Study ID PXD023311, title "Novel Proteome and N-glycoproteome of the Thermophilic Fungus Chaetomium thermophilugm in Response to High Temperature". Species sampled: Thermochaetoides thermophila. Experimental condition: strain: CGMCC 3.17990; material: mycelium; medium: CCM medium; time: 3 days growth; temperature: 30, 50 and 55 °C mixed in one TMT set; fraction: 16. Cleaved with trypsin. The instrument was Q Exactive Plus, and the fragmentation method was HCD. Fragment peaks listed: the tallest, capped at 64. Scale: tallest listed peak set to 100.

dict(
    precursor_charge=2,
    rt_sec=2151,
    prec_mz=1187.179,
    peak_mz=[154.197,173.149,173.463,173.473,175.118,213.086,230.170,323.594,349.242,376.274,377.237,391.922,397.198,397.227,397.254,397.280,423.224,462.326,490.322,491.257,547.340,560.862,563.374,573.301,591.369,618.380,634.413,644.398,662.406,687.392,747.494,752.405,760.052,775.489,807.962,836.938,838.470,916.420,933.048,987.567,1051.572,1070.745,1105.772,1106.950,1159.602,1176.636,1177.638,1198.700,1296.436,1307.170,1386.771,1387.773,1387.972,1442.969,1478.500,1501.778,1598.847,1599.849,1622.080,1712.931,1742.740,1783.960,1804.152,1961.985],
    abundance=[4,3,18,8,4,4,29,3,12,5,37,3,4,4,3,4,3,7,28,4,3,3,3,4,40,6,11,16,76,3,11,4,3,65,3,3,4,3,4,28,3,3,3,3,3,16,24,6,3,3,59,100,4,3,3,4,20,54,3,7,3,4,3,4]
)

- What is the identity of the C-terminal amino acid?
  R = arginine.

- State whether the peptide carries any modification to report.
  Yes. What should be reported: a TMT 6/10/11-plex tag on the N-terminus.

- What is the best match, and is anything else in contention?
  [TMT6plex]-FITALPDPIPLSQFISQTR
Probability: 0.90

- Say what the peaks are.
  175.118 -> y1; 213.086 -> int(PD); 230.170 -> tag ion; 349.242 -> a1; 377.237 -> b1; 423.224 -> int(LPDP); 462.326 -> a2; 490.322 -> b2; 491.257 -> y4; 563.374 -> a3; 573.301 -> int(PLSQF); 591.369 -> b3; 634.413 -> a4; 644.398 -> b4-H2O; 662.406 -> b4; 747.494 -> a5; 775.489 -> b5; 987.567 -> b7; 1159.602 -> y10-NH3; 1176.636 -> y10; 1386.771 -> y12; 1598.847 -> y14

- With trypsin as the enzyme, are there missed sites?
  The peptide contains none.